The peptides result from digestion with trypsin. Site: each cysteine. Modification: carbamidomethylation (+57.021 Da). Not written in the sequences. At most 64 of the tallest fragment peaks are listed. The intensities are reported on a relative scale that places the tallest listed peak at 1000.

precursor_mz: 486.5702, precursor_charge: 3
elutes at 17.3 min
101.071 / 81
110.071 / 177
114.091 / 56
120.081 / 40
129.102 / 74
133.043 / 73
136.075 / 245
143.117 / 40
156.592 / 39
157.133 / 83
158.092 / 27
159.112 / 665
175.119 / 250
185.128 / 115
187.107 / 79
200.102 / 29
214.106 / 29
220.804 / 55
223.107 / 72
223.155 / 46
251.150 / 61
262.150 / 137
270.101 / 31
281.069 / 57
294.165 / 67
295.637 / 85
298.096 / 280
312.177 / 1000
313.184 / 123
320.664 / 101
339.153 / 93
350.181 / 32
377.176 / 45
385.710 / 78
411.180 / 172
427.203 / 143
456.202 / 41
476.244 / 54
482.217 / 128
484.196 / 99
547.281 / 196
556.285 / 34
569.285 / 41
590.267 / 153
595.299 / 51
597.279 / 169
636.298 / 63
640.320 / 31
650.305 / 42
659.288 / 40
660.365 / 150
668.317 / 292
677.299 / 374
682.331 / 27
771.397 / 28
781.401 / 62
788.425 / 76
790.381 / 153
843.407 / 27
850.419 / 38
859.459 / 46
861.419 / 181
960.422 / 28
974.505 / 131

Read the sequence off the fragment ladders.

The 3+ precursor at m/z 486.5702 corresponds to a neutral mass of 1456.689 Da.

y ladder, read from the C-terminal end, beginning with water plus a proton (19.018):
y1 175.119: +156.101 = R
y2 312.177: +137.058 = H
y3 427.203: +115.026 = D
y4 590.267: +163.064 = Y
y5 677.299: +87.032 = S
y6 790.381: +113.082 = L/I
y7 861.419: +71.038 = A
y8 974.505: +113.086 = L/I
MH+ minus the last y ion: 483.19 = an unresolved gap

b series read N-terminus first; origin at a proton (1.007):
b2 187.107: +186.100 = maybe S + V; order not shown
b4 484.196: +297.089 = maybe C(+57.02) + H; order not shown
b5 597.279: +113.083 = L/I
b6 668.317: +71.038 = A
b7 781.401: +113.084 = L/I

So far the sequence reads [186.100 Da][297.089 Da]LALSYDHR, with masses in place of the unread parts. Leu and Ile weigh the same, so both are written L.

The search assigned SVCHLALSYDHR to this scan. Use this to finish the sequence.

186.100 Da is SV, whose residues add up to 186.100.
297.089 Da is C[Carbamidomethyl]H, whose residues add up to 297.090.
Peptide mass: 1456.688 Da (calculated).

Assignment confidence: high
Annotated peaks: 175.119 is y1; 312.177 is y2; 156.592 is y2^2; 427.203 is y3; 214.106 is y3^2; 590.267 is y4; 295.637 is y4^2; 677.299 is y5; 339.153 is y5^2; 790.381 is y6; 861.419 is y7; 974.505 is y8; 556.285 is y9^2; 636.298 is y10^2; 187.107 is b2; 484.196 is b4; 597.279 is b5; 668.317 is b6; 781.401 is b7; 158.092 is y1-NH3; 294.165 is y2-H2O; 659.288 is y5-H2O; 843.407 is y7-H2O; 547.281 is y9-H2O^2; 650.305 is b6-H2O; 850.419 is b8-H2O; 159.112 is a2; 456.202 is a4; 569.285 is a5; 640.320 is a6; 157.133 is int LA-CO; 185.128 is int LA; 223.155 is int HL-CO; 251.150 is int HL; 270.101 is int CH-CO; 298.096 is int CH; 411.180 is int CHL; 482.217 is int CHLA; 110.071 is imm H; 133.043 is imm C(cam); 136.075 is imm Y